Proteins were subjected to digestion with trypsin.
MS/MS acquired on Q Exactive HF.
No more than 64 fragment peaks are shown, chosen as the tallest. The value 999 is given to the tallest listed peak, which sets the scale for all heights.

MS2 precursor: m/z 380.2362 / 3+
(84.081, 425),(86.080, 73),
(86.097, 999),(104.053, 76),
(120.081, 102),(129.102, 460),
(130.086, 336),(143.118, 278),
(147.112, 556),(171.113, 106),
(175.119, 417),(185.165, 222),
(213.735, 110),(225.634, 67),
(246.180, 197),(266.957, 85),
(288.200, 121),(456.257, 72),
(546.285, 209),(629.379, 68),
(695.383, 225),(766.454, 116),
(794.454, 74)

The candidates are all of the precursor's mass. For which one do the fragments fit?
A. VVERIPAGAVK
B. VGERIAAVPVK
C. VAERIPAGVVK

C, i.e. VAERIPAGVVK.

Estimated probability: 0.99
Peak assignments: 86.097: immonium L/I; 147.112: y1; 129.102: y1-18; 84.081: immonium K-17; 130.086: y1-17; 143.118: a2; 246.180: y2; 766.454: a8; 171.113: b2; 794.454: b8; 456.257: b4